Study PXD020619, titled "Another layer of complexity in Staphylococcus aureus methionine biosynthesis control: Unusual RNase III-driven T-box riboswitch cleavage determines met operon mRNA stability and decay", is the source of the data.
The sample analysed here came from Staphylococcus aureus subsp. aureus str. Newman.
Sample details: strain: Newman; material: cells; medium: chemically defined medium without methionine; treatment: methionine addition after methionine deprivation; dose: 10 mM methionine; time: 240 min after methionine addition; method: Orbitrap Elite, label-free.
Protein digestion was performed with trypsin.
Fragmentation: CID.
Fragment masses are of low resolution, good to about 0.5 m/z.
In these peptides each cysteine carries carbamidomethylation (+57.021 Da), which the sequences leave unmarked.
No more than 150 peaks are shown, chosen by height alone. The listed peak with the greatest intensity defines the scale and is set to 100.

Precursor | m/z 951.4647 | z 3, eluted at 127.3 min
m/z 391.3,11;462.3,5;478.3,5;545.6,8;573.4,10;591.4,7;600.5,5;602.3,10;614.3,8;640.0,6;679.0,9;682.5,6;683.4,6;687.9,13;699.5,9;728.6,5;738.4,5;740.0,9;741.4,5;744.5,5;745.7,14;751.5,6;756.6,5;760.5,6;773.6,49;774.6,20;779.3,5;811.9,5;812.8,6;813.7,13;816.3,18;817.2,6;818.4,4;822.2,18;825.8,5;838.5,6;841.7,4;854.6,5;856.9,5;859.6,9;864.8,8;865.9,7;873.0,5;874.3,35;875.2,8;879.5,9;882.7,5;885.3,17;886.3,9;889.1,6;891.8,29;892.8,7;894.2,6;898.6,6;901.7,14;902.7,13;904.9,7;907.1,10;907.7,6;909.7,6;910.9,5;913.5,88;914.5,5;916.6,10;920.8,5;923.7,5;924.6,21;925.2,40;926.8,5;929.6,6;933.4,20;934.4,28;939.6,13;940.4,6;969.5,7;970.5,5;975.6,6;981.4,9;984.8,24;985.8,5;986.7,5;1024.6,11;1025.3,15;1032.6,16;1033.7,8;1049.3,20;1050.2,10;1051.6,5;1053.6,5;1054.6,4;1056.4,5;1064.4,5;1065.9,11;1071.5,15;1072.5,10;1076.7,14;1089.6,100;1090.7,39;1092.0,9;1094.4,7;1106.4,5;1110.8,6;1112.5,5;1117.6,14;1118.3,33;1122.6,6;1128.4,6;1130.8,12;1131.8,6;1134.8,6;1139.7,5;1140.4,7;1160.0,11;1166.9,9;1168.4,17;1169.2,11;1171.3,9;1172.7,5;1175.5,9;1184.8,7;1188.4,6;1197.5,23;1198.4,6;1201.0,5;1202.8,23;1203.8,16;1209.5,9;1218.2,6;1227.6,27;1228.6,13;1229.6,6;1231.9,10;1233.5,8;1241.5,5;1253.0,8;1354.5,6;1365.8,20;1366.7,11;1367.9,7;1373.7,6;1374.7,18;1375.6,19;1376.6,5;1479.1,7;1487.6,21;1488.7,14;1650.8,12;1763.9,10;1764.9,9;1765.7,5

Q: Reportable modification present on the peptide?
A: No modifications to list.

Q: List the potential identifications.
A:
1. DGSEETHEADGVFIYIGMKPLTAPFK, 99%

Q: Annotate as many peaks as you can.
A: 391.3 y3, 462.3 y4, 614.3 b12 2+, 679.0 b13-H2O 2+, 687.9 b13 2+, 740.0 y13 2+, 744.5 b14 2+, 745.7 y20 3+, 773.6 y7, 774.6 y7 M+1, 813.7 y14 2+, 825.8 b15 2+, 885.3 b8, 886.3 b8 M+1, 891.8 y16 2+, 901.7 y8, 913.5 y25 3+, 984.8 y18 2+, 1032.6 y9, 1033.7 y9 M+1, 1049.3 y19 2+, 1089.6 y10, 1090.7 y10 M+1, 1117.6 y20 2+, 1128.4 b11, 1168.4 y21 2+, 1202.8 y11, 1203.8 y11 M+1, 1209.5 b12-H2O, 1227.6 b12, 1228.6 b12 M+1, 1231.9 b23 2+, 1365.8 y12, 1366.7 y12 M+1, 1374.7 b13, 1487.6 b14, 1488.7 b14 M+1, 1650.8 b15, 1763.9 b16, 1764.9 b16 M+1

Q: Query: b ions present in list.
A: b8, b11, b12, b13, b14, b15, b16 and b23.

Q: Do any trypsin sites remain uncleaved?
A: Zero.

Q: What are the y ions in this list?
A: y3, y4, y7, y8, y9, y10, y11, y12, y13, y14, y16, y18, y19, y20, y21 and y25.

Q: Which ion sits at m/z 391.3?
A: You are looking at y3 at m/z 391.3, which corresponds to the last 3 residues (PFK), charge 1+.